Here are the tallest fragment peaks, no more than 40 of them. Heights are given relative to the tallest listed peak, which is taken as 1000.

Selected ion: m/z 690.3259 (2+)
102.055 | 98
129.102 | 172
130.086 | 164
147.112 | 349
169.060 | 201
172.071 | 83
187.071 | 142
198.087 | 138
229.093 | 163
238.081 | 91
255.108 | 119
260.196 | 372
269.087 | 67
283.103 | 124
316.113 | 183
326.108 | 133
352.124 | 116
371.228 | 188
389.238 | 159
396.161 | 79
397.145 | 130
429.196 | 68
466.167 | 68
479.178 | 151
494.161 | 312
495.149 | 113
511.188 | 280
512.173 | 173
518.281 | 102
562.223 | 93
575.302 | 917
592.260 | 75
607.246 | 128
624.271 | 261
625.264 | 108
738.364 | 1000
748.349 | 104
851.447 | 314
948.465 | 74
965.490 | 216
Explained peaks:
147.112: y1
260.196: y2
389.238: y3
518.281: y4
575.302: y5
738.364: y6
851.447: y7
965.490: y8
187.071: b2
129.102: y1-H2O
130.086: y1-NH3
371.228: y3-H2O
948.465: y8-NH3
169.060: b2-H2O
283.103: b4-H2O
397.145: b5-H2O
511.188: b6-H2O
512.173: b6-NH3
624.271: b7-H2O
102.055: a1
172.071: internal GN
229.093: internal NN
316.113: internal GEE
429.196: internal GEEL
479.178: internal YGEE
Match: EGGGNNLYGEELK
ID confidence: secure, 99%
Other contenders: none found
Calculated monoisotopic mass: 1378.6365 Da | Precursor error: +0.6 ppm | Matched intensity: 78% | Backbone bonds with an ion: 9 of 12 | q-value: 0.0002 | Neutral mass: 1378.637 Da

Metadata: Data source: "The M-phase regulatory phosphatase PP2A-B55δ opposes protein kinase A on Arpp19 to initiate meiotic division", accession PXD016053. Taxon: Xenopus laevis. Proteins were proteolysed with trypsin. The experiment used Q Exactive Plus as its mass spectrometer.